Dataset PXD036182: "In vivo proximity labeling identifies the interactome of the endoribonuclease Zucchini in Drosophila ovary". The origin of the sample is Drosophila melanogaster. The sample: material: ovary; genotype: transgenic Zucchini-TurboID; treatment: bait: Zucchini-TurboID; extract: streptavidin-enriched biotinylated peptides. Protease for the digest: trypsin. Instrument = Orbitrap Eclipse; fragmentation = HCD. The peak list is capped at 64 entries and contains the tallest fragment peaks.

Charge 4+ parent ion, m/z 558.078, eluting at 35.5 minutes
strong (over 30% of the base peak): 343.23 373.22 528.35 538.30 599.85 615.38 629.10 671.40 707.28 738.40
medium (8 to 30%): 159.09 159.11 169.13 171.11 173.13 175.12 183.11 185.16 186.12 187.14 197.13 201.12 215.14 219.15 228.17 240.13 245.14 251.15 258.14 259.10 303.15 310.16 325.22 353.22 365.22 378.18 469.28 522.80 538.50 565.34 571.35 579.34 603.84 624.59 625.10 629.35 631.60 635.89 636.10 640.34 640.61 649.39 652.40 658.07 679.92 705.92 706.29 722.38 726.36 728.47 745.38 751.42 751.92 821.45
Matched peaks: y3 343.23; y5 528.35; y6 615.38; y7 728.47; b3 259.10; b9^2+ 522.80; b10^2+ 579.34; b11^2+ 635.89; b12^2+ 671.40; b13^2+ 751.42; y2-H2O 228.17; y3-H2O 325.22; internal LSG-H2O 240.13; internal LSG 258.14; b13^2+ iso1 751.92
Ranking:
1) GSNFLKQRLILAC[Carbamidomethyl]LSGKPVK: fairly confident
PTMs: carbamidomethylation on C13
Formula: C100H173N29O26S
Theoretical neutral mass: 2228.2827 Da
Share of listed intensity explained: 27%
Bonds covered: 9 of 19
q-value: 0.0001
Organism: Drosophila melanogaster
Measured neutral mass: 2228.283 Da
Residues the ladder does not order: G1-N3, F4-L9, G16-K17, P18-K20